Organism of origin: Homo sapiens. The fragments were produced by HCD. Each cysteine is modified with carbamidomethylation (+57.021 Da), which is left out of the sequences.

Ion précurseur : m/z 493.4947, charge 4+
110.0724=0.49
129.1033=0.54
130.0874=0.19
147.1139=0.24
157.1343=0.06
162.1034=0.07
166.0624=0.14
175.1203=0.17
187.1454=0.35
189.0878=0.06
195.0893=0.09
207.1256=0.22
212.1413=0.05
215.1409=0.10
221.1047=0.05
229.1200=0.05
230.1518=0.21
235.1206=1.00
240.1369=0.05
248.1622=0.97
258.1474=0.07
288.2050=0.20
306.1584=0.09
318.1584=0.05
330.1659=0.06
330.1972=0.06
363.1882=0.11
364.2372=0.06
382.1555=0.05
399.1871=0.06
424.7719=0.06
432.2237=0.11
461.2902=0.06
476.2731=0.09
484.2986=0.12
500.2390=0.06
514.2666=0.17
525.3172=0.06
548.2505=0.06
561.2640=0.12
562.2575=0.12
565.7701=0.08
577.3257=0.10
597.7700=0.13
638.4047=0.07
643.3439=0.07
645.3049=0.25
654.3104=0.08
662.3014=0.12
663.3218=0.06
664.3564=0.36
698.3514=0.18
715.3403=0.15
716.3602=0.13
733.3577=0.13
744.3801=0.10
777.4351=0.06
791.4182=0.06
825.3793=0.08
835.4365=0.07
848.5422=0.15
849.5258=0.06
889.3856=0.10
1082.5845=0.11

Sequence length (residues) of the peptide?
It contains 18 residues.

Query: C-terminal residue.
Lysine (K).

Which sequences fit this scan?
PHM[Oxidation]QNAGHPHALSTLDTK
Probability: 99%
Other candidates: n/a

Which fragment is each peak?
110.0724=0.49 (immonium H)
129.1033=0.54 (y1-H2O+)
130.0874=0.19 (y1-NH3+)
147.1139=0.24 (y1+)
157.1343=0.06 (unknown)
162.1034=0.07 (unknown)
166.0624=0.14 (unknown)
175.1203=0.17 (unknown)
187.1454=0.35 (int. TL-CO)
189.0878=0.06 (int. ST)
195.0893=0.09 (int. GH)
207.1256=0.22 (a2+)
212.1413=0.05 (unknown)
215.1409=0.10 (int. TL)
221.1047=0.05 (unknown)
229.1200=0.05 (int. LD)
230.1518=0.21 (y2-H2O+)
235.1206=1.00 (b2+)
240.1369=0.05 (unknown)
248.1622=0.97 (y2+)
258.1474=0.07 (unknown)
288.2050=0.20 (unknown)
306.1584=0.09 (int. PHA)
318.1584=0.05 (b3-CH4SO+)
330.1659=0.06 (int. TLD)
330.1972=0.06 (unknown)
363.1882=0.11 (y3+)
364.2372=0.06 (unknown)
382.1555=0.05 (b3+)
399.1871=0.06 (unknown)
424.7719=0.06 (unknown)
432.2237=0.11 (unknown)
461.2902=0.06 (unknown)
476.2731=0.09 (y4+)
484.2986=0.12 (unknown)
500.2390=0.06 (unknown)
514.2666=0.17 (unknown)
525.3172=0.06 (unknown)
548.2505=0.06 (unknown)
561.2640=0.12 (unknown)
562.2575=0.12 (b10++)
565.7701=0.08 (unknown)
577.3257=0.10 (y5+)
597.7700=0.13 (b11++)
638.4047=0.07 (unknown)
643.3439=0.07 (unknown)
645.3049=0.25 (b12-H2O++)
654.3104=0.08 (b12++)
662.3014=0.12 (unknown)
663.3218=0.06 (unknown)
664.3564=0.36 (y6+)
698.3514=0.18 (unknown)
715.3403=0.15 (unknown)
716.3602=0.13 (unknown)
733.3577=0.13 (unknown)
744.3801=0.10 (unknown)
777.4351=0.06 (y7+)
791.4182=0.06 (unknown)
825.3793=0.08 (b8-CH4SO+)
835.4365=0.07 (unknown)
848.5422=0.15 (unknown)
849.5258=0.06 (unknown)
889.3856=0.10 (b8+)
1082.5845=0.11 (y10+)

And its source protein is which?
LIM domain kinase 2 (LIMK2, P53671), residues 255 to 272.